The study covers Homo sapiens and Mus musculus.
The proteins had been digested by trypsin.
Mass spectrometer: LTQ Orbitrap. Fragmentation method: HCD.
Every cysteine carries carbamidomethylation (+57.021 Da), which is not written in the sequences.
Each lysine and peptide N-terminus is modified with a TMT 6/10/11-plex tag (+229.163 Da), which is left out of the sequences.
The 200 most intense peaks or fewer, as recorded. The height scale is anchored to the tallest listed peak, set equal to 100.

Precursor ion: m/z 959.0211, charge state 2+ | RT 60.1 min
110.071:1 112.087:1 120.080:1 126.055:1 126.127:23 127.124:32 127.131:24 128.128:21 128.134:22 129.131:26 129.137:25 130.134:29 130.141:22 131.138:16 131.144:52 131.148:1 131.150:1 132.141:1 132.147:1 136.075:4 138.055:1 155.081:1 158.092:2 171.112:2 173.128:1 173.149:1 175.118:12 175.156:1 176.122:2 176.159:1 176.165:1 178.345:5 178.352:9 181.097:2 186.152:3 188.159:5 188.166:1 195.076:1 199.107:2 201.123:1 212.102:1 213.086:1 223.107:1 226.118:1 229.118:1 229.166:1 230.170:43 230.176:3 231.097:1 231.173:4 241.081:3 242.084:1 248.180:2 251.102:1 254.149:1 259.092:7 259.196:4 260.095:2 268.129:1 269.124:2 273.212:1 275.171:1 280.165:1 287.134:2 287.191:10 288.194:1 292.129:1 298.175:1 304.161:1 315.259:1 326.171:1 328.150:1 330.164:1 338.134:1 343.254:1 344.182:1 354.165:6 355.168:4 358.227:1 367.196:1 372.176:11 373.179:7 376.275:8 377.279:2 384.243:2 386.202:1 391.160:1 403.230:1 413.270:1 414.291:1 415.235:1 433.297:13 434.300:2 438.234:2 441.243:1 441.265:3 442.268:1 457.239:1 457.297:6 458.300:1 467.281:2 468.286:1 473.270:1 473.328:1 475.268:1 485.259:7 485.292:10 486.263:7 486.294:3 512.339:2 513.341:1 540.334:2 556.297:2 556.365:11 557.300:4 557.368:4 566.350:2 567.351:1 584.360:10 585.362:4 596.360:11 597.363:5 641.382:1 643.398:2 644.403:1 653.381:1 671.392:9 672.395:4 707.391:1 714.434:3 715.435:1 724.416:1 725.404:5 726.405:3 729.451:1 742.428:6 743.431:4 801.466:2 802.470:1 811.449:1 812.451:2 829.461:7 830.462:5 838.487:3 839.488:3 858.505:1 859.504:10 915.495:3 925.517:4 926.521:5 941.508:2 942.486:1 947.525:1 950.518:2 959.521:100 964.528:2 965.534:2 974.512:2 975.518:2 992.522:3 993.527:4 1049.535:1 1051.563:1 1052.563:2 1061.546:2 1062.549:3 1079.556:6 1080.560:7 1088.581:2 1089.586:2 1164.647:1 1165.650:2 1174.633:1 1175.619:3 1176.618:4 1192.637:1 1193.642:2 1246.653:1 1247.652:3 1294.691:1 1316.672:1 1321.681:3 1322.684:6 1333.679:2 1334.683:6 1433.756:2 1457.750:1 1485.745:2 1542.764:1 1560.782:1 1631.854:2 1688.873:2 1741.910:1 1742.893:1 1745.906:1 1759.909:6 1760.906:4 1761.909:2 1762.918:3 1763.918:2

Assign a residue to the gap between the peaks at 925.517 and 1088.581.
The interval measures 163.064 and matches tyrosine (Y), residue mass 163.063.

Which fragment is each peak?
  376.28 y1 +K
  433.30 y2 +G
  596.36 y3 +Y
  725.40 y4 +E
  838.49 y5 +L
  925.52 y6 +S
  1088.58 y7 +Y
  1175.62 y8 +S
  1246.65 y9 +A
  1333.68 y10 +S
  287.19 b1 +G
  384.24 b2 +P
  485.29 b3 +T
  584.36 b4 +V
  671.39 b5 +S
  742.43 b6 +A
  829.46 b7 +S
  992.52 b8 +Y
  1079.56 b9 +S
  1192.64 b10 +L
  1321.68 b11 +E
  707.39 y4-H2O
  467.28 b3-H2O
  566.35 b4-H2O
  653.38 b5-H2O
  724.42 b6-H2O
  811.45 b7-H2O
  974.51 b8-H2O
  1061.55 b9-H2O
  1174.63 b10-H2O
  259.20 a1
  457.30 a3
  556.37 a4
  643.40 a5
  714.43 a6
  801.47 a7
  964.53 a8
  1051.56 a9
  1164.65 a10
  280.17 int. PTV-H2O
  298.18 int. PTV
  330.16 int. SLE
  338.13 int. SYS
  136.08 imm(Y)
  230.17 intact tag
  126.13 tag reporter
  127.12 tag reporter
  127.13 tag reporter
  128.13 tag reporter
  128.13 tag reporter
  129.13 tag reporter
  129.14 tag reporter
  130.13 tag reporter
  130.14 tag reporter
  131.14 tag reporter
  131.14 tag reporter
  131.15 tag reporter
  131.15 tag reporter
  231.17 intact tag iso1
  288.19 b1 iso1
  377.28 y1 iso1
  434.30 y2 iso1
  458.30 a3 iso1
  468.29 b3-H2O iso1
  486.29 b3 iso1
  557.37 a4 iso1
  567.35 b4-H2O iso1
  585.36 b4 iso1
  597.36 y3 iso1
  644.40 a5 iso1
  672.40 b5 iso1
  715.44 a6 iso1
  726.41 y4 iso1
  743.43 b6 iso1
  802.47 a7 iso1
  830.46 b7 iso1
  839.49 y5 iso1
  926.52 y6 iso1
  965.53 a8 iso1
  975.52 b8-H2O iso1
  993.53 b8 iso1
  1052.56 a9 iso1
  1062.55 b9-H2O iso1
  1080.56 b9 iso1
  1089.59 y7 iso1
  1176.62 y8 iso1

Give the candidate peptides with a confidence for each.
GPTVSASYSLEYGK (confidence 0.99)

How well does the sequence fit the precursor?
The calculated m/z is 959.0221, so the error is -1.1 ppm.

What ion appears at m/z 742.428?
m/z 742.428 is labelled b6, which refers to the first 6 residues (GPTVSA), charge 1+.

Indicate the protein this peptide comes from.
Adenine phosphoribosyltransferase (Aprt, P08030, Mus musculus), residues 94 to 107.

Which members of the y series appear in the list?
y1, y2, y3, y4, y5, y6, y7, y8, y9 and y10.